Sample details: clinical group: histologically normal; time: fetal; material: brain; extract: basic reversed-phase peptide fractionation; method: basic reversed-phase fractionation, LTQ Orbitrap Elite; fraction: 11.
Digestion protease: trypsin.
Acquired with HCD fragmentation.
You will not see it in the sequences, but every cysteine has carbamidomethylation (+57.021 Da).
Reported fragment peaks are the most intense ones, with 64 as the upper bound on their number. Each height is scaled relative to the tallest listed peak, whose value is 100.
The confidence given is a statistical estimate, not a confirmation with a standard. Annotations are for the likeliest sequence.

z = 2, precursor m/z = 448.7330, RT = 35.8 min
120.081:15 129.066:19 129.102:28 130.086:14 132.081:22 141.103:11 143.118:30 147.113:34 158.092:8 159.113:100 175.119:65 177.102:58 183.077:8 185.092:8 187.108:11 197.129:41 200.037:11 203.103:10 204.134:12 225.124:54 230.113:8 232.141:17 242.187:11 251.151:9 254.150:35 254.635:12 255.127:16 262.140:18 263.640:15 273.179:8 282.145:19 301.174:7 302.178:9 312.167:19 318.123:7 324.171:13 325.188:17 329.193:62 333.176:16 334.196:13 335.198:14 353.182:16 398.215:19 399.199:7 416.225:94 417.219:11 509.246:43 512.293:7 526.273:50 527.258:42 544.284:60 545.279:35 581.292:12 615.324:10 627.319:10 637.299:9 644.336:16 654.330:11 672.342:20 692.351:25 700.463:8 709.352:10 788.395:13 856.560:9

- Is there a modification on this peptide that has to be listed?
  Yes. To be listed: cyclisation to pyroglutamate on the N-terminus.

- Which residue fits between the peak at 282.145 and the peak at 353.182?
  That is a gap of 71.037, so it matches alanine (A) (residue mass 71.037).

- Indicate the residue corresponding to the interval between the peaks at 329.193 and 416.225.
  The peaks are 87.032 apart, matching serine (S) with residue mass 87.032.

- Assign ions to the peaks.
  * 175.119 = y1 +R
* 232.141 = y2 +G
* 329.193 = y3 +P
* 416.225 = y4 +S
* 544.284 = y5 +Q
* 615.324 = y6 +A
* 672.342 = y7 +G
* 225.124 = b2 +(pyro)-QL
* 282.145 = b3 +G
* 353.182 = b4 +A
* 158.092 = y1-NH3
* 312.167 = y3-NH3
* 398.215 = y4-H2O
* 399.199 = y4-NH3
* 526.273 = y5-H2O
* 527.258 = y5-NH3
* 263.640 = y5-H2O++
* 654.330 = y7-H2O
* 197.129 = a2
* 254.150 = a3
* 325.188 = a4
* 129.066 = internal-GA
* 185.092 = internal-SP

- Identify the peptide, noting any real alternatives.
  (pyro)-QLGAQSPGR (prob. 99%)